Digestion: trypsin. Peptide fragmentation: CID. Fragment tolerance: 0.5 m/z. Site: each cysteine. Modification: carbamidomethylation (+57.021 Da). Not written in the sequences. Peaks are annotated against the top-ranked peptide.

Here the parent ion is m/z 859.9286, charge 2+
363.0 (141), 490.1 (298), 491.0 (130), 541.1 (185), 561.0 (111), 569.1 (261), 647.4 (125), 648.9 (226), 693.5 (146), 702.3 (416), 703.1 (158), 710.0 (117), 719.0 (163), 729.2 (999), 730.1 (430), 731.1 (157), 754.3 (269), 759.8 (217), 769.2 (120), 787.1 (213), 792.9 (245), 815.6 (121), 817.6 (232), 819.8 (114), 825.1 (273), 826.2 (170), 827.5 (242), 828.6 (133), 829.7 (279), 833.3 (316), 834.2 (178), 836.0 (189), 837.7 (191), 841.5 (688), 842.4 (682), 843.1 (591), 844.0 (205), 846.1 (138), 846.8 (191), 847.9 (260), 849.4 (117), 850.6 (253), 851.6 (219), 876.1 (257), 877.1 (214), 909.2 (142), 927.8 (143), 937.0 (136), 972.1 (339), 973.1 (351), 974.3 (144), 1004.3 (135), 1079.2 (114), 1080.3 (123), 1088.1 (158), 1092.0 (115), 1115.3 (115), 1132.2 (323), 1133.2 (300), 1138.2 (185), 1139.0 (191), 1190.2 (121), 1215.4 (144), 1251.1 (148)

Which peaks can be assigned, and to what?
mz,ion
490.1,y4
561.0,y5 +A
729.2,y7 +PA
876.1,y8 +F
1004.3,y9 +Q
1132.2,y10 +Q
702.3,y13++ +TGI
843.1,b7
1115.3,y10-NH3
569.1,b5-H2O
825.1,b7-H2O
973.1,b8-NH3
850.6,precursor-H2O++
491.0,y4 M+1
730.1,y7 M+1
826.2,b7-H2O M+1
844.0,b7 M+1
974.3,b8-NH3 M+1

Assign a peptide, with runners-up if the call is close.
EWTGIQQFPAATQNK
Probability correct: 0.99